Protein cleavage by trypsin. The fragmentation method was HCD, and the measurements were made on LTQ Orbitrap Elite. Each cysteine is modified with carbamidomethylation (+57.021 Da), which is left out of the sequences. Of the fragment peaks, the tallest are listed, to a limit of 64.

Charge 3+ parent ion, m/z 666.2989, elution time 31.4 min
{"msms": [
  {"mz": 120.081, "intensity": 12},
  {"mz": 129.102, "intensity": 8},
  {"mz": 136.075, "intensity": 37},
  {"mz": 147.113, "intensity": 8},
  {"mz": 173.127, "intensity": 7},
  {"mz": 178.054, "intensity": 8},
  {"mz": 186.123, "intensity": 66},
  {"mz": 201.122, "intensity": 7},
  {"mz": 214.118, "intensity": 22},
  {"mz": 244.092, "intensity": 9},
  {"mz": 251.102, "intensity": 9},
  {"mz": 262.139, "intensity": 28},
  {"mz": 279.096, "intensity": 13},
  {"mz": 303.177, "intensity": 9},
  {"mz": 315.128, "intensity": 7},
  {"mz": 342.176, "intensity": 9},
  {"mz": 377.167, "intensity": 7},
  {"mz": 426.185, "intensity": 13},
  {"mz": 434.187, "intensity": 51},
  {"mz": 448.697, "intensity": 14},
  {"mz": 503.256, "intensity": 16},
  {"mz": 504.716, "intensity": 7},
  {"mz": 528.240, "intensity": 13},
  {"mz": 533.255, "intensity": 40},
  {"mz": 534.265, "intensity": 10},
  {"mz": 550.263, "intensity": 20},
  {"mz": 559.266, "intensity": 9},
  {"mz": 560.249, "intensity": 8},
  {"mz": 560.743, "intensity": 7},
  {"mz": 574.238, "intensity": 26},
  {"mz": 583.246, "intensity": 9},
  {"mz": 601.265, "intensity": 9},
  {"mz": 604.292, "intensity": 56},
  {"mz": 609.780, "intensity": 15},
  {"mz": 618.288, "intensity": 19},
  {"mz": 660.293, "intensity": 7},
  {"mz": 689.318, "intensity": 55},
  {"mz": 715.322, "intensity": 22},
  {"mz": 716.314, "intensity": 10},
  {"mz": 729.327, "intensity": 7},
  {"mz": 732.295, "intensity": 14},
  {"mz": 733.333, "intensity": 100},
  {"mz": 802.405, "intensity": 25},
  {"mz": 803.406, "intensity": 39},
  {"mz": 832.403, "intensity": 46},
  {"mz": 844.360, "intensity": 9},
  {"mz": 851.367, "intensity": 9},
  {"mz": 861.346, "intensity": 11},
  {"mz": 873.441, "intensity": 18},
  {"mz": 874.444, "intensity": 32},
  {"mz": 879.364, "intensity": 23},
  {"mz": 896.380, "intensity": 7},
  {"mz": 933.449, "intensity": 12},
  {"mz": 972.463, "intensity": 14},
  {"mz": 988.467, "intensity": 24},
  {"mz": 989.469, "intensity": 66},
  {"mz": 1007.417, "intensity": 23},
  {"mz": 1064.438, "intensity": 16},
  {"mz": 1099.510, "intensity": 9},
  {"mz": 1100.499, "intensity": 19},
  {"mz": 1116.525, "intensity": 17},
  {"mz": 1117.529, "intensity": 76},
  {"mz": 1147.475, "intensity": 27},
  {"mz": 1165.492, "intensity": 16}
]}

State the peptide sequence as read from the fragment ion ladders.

From precursor m/z 666.2989 and charge 3+, the neutral mass comes to 1995.875 Da.

y series, read from the C-terminus, starting from water plus a proton (19.018):
y1 147.113: +128.095 = K
y2 262.139: +115.026 = D
y3 377.167: +115.028 = D
y4 434.187: +57.020 = G
y5 533.255: +99.068 = V
y6 604.292: +71.037 = A
y7 733.333: +129.041 = E
y8 832.403: +99.070 = V
y9 933.449: +101.046 = T
Last y ion to whole peptide (MH+): 1063.43 = a gap, left open

For the b series, read from the N-terminus and start from a proton (1.007):
b2 279.096: +278.089 = possibly D + Y, or M + M(+15.99)
b? 732.295: +453.199 = a gap, left open
b? 879.364: +147.069 = F
b? 1007.417: +128.053 = Q
b? 1064.438: +57.021 = G
b? 1165.492: +101.054 = T

That gives [278.089][453.199]FQGTVEAVGDDK; these steps do not settle the rest.

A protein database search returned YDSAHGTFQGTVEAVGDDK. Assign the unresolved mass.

YD weighs 278.090, for the gap of 278.089.
SAHGT weighs 453.197, for the gap of 453.199.
Calculated mass 1995.881 Da; observed 1995.875 Da.

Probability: 99%
Interpreted peaks: imm. F 120.081; y1-18 129.102; imm. Y 136.075; y1 147.113; int(TV-28) 173.127; int(TV) 201.122; a2 251.102; y2 262.139; b2 279.096; y3 377.167; y4 434.187; y5 533.255; b11-18^2 574.238; b11^2 583.246; y6 604.292; precursor-18^3 660.293; y7-18 715.322; y7-17 716.314; b7 732.295; y7 733.333; y8 832.403; a8 851.367; b8-18 861.346; b8 879.364; y9 933.449; y10-18 972.463; b9 1007.417; b10 1064.438; b11-18 1147.475; b11 1165.492
Likely also present: NVQDAIADAEQR (2+, m/z 665.32): b2 214.118; y2 303.177; b3 342.176; y4 503.256; b5 528.240; y6 689.318; y7 802.405; y8 873.441; y9 988.467; y10 1116.525